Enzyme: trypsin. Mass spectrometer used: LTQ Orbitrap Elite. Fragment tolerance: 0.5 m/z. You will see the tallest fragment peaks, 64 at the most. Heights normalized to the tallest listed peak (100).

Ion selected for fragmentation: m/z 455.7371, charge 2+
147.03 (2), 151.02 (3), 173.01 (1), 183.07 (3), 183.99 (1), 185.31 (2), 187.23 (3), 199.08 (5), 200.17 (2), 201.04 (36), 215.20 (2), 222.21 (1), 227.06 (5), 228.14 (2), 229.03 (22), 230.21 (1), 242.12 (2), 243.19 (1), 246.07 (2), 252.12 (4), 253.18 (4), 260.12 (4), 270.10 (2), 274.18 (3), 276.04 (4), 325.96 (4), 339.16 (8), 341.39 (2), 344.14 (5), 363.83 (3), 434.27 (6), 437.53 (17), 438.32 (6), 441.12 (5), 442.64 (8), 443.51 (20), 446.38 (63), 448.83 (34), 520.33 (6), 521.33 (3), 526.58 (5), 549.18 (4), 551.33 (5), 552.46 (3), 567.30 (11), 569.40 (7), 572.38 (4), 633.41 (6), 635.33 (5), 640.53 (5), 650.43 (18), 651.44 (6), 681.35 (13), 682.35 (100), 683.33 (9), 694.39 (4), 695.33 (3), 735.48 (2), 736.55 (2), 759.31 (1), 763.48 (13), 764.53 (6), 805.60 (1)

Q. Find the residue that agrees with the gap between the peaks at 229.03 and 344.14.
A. Gap of 115.11 observed, consistent with residue mass 115.03 for aspartate (D).

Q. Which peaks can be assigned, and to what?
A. 151.02 is y1 +K[Label:2H(4)] | 252.12 is y2 +T | 339.16 is y3 +S | 567.30 is y5 +DI | 682.35 is y6 +D | 229.03 is b2 +DL | 344.14 is b3 +D | 572.38 is b5 +DI | 434.27 is y4-H2O | 441.12 is b4-H2O | 201.04 is a2 | 446.38 is p-H2O++ | 683.33 is y6 isotope

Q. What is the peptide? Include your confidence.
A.
1. DLDDISTK[Label:2H(4)] - 99%